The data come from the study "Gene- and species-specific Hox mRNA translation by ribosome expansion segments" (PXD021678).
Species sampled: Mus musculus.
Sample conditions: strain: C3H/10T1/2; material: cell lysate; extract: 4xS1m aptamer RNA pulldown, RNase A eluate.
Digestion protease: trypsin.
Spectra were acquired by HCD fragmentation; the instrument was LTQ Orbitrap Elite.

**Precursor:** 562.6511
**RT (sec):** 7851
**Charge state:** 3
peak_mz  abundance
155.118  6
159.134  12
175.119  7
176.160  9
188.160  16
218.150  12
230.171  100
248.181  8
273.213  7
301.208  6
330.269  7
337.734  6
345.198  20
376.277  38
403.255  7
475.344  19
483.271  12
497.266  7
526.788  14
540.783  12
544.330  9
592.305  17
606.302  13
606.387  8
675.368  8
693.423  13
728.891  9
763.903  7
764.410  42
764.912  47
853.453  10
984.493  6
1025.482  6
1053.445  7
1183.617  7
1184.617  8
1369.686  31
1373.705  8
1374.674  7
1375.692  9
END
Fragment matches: 376.28: y1 +K(+229.16); 475.34: y2 +V; 606.39: y3 +M; 693.42: y4 +S; 853.45: y5 +C(+57.02); 984.49: y6 +M; 345.20: b1 +(+229.16)-D; 497.27: b4^2 +K(+229.16)MC(+57.02); 540.78: b5^2 +S; 606.30: b6^2 +M; 230.17: tag ion
Top hit: (+229.16)-DK(+229.16)MC(+57.02)SMVK(+229.16) (99%)
PTMs: a TMT 6/10/11-plex tag on the N-terminus, a TMT 6/10/11-plex tag on K2, carbamidomethylation on C4 and a TMT 6/10/11-plex tag on K8
Backbone bonds with an ion: 7 of 7
Measured neutral mass: 1684.931 Da
Order taken from the database: none